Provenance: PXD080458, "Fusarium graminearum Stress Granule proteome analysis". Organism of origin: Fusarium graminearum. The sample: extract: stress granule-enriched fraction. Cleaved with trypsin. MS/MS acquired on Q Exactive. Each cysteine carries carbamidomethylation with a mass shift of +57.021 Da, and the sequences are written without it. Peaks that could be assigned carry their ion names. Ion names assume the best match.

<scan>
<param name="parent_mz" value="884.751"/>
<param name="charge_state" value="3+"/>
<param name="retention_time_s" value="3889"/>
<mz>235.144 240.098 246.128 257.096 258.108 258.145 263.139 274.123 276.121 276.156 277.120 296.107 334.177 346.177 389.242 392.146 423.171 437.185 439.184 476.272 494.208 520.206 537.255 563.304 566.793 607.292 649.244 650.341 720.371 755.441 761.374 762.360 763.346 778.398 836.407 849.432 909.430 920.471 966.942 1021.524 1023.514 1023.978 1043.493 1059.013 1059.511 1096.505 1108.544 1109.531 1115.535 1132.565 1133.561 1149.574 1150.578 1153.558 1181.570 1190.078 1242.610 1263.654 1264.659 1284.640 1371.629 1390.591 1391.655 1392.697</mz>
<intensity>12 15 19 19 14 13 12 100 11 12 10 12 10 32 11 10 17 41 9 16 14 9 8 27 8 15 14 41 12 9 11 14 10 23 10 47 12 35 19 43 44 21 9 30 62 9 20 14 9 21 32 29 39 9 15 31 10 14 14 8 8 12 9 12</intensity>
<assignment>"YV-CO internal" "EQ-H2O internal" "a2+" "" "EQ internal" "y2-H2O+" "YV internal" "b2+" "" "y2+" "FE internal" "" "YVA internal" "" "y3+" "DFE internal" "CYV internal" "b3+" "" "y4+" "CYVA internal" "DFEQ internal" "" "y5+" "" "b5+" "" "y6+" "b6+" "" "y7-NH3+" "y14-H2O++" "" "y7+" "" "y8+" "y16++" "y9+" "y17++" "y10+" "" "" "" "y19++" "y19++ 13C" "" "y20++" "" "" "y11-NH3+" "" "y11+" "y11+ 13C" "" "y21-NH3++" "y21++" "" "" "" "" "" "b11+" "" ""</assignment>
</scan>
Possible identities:
* LCYVALDFEQEIQTAAQSSSLEK + a sodium ion in place of a proton (+21.982 Da) (site open)	probable, 90%
Protein's organism: Gibberella zeae | Precursor neutral mass: 2651.231 Da